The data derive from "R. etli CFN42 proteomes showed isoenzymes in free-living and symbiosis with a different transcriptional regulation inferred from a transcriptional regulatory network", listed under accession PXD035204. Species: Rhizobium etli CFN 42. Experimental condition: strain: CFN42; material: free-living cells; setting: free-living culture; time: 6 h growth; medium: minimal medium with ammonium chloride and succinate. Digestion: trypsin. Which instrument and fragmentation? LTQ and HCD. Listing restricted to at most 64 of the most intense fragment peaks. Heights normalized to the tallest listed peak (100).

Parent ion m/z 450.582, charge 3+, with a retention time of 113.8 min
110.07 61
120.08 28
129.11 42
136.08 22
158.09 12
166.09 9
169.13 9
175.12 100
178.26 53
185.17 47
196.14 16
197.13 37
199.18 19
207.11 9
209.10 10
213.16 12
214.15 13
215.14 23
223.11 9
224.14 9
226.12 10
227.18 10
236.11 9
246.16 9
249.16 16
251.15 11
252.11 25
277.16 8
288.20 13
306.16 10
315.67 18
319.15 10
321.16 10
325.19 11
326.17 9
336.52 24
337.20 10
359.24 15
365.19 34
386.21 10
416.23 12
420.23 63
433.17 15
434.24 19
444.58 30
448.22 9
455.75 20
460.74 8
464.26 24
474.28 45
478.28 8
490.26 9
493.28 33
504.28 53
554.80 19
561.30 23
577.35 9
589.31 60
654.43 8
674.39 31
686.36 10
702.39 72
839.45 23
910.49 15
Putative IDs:
1) QLTPAHLDWLR, probability 0.99
Calculated monoisotopic mass: 1348.7252 Da | Explained intensity: 56% | Backbone bonds with an ion: 9 of 10 | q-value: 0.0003 | Protein: Calcineurin-like phosphoesterase domain-containing protein (NXC12_CH03257, A0AAN1BHM5) | Location: 85-95 | Organism: Rhizobium etli | Precursor neutral mass: 1348.724 Da | Residues the ladder does not order: Q1-L2
Fragment ions: y1 (175.12); y2 (288.20); y3 (474.28); y4 (589.31); y5 (702.39); y6 (839.45); y6(2+) (420.23); y7 (910.49); y7(2+) (455.75); y8(2+) (504.28); y8(3+) (336.52); y9(2+) (554.80); y1-NH3 (158.09); b2-H2O (224.14); b3-H2O (325.19); b3-NH3 (326.17); b5-H2O (493.28); b6-H2O(2+) (315.67); a2 (214.15); precursor-H2O(3+) (444.58); int. LT-H2O (197.13); int. AH (209.10); int. LT (215.14); int. HL (251.15); int. PAH (306.16); imm H (110.07)